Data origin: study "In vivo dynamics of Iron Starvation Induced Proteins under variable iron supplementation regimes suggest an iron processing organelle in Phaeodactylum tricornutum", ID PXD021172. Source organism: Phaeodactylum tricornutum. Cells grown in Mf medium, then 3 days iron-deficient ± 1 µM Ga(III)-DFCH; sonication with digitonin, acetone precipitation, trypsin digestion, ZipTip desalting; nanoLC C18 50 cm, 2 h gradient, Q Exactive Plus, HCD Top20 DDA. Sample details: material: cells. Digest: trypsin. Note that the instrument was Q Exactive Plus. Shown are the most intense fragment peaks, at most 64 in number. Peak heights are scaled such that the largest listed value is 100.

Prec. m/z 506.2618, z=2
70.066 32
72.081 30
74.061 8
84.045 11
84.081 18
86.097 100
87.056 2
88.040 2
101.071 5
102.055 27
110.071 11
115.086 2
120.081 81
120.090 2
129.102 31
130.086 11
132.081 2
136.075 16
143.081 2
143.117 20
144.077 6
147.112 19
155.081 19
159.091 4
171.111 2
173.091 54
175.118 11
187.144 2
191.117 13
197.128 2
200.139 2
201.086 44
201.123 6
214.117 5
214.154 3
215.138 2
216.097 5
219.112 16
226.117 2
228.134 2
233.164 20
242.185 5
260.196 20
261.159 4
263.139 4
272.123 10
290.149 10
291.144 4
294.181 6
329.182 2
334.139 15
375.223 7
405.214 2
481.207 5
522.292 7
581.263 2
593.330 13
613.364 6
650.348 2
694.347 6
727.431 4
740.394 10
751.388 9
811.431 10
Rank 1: AEAFAFDLK
Conf.: 99%
Runners-up: none close
Modified residues: none
Precursor error: +1.7 ppm
Explained intensity: 66%
From protein: Peptidase A1 domain-containing protein (PTTT1_LOCUS9909, A0A8J9S4E7)
Location: 222-230
Organism: Phaeodactylum tricornutum
Precursor neutral mass: 1010.509 Da
Order not shown by the fragments: A1-E2
Fragment annotation: 86.10 L/I immonium; 120.08 F immonium; 173.09 a2; 201.09 b2; 129.10 y1-H2O; 102.06 E immonium; 260.20 y2; 147.11 y1; 84.08 K-NH3 immonium; 219.11 int. AF; 334.14 int. AFD; 191.12 int. AF-CO; 593.33 y5; 130.09 y1-NH3; 84.05 E-H2O immonium; 740.39 y6; 290.15 int. AFA; 272.12 b3; 811.43 y7; 522.29 y4; 375.22 y3; 242.19 y2-H2O; 481.21 int. FAFD; 88.04 D immonium